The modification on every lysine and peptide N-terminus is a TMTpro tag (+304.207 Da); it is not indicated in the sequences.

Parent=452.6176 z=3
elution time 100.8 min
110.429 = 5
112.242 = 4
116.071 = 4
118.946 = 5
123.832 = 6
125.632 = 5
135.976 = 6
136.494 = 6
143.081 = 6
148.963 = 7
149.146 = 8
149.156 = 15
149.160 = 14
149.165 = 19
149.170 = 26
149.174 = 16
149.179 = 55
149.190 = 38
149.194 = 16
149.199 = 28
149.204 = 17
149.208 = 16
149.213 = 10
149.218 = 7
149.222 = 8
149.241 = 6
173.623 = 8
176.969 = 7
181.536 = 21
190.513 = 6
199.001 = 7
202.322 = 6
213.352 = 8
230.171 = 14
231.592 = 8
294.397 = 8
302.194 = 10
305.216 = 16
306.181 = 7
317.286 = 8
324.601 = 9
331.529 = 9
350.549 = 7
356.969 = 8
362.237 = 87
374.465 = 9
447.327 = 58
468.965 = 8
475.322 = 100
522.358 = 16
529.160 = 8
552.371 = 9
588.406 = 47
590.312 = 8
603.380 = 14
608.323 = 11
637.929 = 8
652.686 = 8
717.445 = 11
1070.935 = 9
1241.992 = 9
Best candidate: GILESTK
Conf.: good
Other contenders: n/a
Chemical formula: C48[13C]14H108N10[15N]4O18
Protein: ATP-dependent (S)-NAD(P)H-hydrate dehydratase (Naxd, Q9CZ42)
Position in protein: 162-168
Protein's organism: Mus musculus
Assigned peaks: 305.216 (whole tag); 362.237 (b(1)); 447.327 (a(2)); 475.322 (b(2)); 552.371 (y(2)); 588.406 (b(3)); 717.445 (b(4))

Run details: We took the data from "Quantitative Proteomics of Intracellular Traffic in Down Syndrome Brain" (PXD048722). This one is from Mus musculus. Experimental condition: strain: Ts65Dn x B6C3F1 offspring; material: cerebral cortex synaptic fraction; extract: Triton-insoluble synaptic fraction. The protein sample was treated with trypsin for digestion. Acquisition instrument: Orbitrap Fusion.